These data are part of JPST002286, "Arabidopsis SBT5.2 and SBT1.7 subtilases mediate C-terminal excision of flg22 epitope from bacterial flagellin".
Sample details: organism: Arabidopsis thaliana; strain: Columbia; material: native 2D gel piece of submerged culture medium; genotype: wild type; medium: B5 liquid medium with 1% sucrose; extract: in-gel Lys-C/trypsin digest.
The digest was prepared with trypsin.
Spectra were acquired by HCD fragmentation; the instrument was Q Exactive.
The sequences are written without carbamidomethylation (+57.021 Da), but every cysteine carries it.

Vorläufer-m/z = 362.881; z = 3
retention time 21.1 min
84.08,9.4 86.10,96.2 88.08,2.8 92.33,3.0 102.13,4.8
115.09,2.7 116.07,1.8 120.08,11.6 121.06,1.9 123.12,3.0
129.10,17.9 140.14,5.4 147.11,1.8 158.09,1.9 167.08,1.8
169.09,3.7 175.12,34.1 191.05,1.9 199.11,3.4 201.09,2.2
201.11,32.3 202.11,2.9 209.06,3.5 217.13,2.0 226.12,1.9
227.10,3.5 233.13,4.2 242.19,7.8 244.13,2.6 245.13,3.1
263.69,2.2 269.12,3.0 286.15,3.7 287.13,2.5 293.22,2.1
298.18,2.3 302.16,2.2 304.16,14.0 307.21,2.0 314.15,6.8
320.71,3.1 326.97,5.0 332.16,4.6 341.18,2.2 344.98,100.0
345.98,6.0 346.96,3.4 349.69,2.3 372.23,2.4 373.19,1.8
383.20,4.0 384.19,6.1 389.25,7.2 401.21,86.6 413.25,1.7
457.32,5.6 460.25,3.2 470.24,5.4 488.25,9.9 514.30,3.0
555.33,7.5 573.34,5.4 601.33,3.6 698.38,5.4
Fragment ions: 86.10 is immonium L/I | 401.21 is y_3 | 175.12 is y_1 | 201.11 is y_3++ | 304.16 is y_2 | 120.08 is immonium F | 84.08 is immonium K-NH3 | 242.19 is b_2 | 555.33 is b_5-H2O | 389.25 is b_3 | 314.15 is FPS-H2O internal | 384.19 is y_3-NH3 | 698.38 is y_6 | 573.34 is b_5 | 332.16 is FPS internal | 383.20 is y_3-H2O | 286.15 is y_2-H2O | 601.33 is y_5 | 227.10 is PE internal | 199.11 is PE-CO internal | 460.25 is KFPS internal | 245.13 is FP internal | 514.30 is y_4 | 287.13 is y_2-NH3 | 372.23 is b_3-NH3 | 298.18 is PSL internal | 349.69 is y_6++ | 341.18 is y_6-NH3++ | 217.13 is FP-CO internal | 158.09 is y_1-NH3
Match: IKFPSLPER - near certain, 98%
Formula: C51H83N13O13
Explained intensity: 63%
Backbone bonds with an ion: 7 of 8
Stretches of unproven order: I1-K2